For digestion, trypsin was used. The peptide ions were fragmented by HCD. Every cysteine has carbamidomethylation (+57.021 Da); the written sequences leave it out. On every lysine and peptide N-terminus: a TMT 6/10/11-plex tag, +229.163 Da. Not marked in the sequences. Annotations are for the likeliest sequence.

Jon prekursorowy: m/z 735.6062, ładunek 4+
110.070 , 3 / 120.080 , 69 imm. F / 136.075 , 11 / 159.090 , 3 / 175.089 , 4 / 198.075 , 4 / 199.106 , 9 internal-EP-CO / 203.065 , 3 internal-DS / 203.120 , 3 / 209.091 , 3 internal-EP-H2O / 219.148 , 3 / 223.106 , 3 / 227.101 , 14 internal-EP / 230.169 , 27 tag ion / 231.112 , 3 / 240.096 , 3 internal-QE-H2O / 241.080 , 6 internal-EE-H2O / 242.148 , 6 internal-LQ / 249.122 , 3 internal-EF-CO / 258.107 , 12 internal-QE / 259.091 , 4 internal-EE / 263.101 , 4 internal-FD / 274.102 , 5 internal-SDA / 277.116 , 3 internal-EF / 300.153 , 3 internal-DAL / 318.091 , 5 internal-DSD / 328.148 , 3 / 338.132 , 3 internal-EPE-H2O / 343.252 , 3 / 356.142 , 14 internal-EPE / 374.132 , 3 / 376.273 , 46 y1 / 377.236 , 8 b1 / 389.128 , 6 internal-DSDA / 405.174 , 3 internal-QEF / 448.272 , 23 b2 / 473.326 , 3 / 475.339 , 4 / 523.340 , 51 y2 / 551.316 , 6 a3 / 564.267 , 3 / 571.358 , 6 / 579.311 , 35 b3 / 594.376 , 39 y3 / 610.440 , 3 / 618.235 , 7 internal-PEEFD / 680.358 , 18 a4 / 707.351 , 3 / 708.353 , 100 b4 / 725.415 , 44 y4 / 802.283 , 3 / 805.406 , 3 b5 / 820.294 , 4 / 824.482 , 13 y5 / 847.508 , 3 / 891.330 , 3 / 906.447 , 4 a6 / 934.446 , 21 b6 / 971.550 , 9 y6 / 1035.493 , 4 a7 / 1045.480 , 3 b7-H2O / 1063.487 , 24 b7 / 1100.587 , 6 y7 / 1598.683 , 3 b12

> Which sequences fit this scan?
FAMEPEEFDSDALQEFVMAFK
P(correct): 99%

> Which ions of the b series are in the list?
b1, b2, b3, b4, b5, b6, b7 and b12.